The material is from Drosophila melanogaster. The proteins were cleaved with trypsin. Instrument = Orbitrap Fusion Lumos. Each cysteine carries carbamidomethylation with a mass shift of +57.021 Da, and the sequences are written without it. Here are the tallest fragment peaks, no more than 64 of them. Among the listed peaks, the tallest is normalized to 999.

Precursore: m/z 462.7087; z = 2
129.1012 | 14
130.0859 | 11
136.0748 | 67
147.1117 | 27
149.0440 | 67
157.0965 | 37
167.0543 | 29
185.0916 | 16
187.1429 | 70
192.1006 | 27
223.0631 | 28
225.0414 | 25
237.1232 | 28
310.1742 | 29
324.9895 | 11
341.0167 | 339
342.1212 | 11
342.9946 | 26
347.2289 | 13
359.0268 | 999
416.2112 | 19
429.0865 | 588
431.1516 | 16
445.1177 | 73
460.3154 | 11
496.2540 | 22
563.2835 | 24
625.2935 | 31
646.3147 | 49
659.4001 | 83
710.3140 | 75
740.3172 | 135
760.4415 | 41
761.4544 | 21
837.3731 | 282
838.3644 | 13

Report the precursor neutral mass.
923.403 Da [(m/z − 1.00728) × 2].

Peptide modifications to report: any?
No, none.

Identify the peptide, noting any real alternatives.
SPDEWYK 0.99

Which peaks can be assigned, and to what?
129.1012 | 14 [y1-H2O]
130.0859 | 11 [y1-NH3]
136.0748 | 67 [Imm-Y]
147.1117 | 27 [y1]
149.0440 | 67 [unknown]
157.0965 | 37 [a2]
167.0543 | 29 [unknown]
185.0916 | 16 [b2]
187.1429 | 70 [unknown]
192.1006 | 27 [unknown]
223.0631 | 28 [unknown]
225.0414 | 25 [unknown]
237.1232 | 28 [unknown]
310.1742 | 29 [y2]
324.9895 | 11 [unknown]
341.0167 | 339 [unknown]
342.1212 | 11 [unknown]
342.9946 | 26 [unknown]
347.2289 | 13 [unknown]
359.0268 | 999 [unknown]
416.2112 | 19 [unknown]
429.0865 | 588 [unknown]
431.1516 | 16 [unknown]
445.1177 | 73 [unknown]
460.3154 | 11 [unknown]
496.2540 | 22 [y3]
563.2835 | 24 [unknown]
625.2935 | 31 [y4]
646.3147 | 49 [unknown]
659.4001 | 83 [unknown]
710.3140 | 75 [unknown]
740.3172 | 135 [y5]
760.4415 | 41 [unknown]
761.4544 | 21 [unknown]
837.3731 | 282 [y6]
838.3644 | 13 [unknown]

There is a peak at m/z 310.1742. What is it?
The peak at m/z 310.1742 is the ion y2, which here means the last 2 residues (YK), charge 1+.

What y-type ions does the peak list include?
y1, y2, y3, y4, y5 and y6.

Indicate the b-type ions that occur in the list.
b2.

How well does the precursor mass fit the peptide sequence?
With a calculated m/z of 462.7085, the error comes to +0.4 ppm.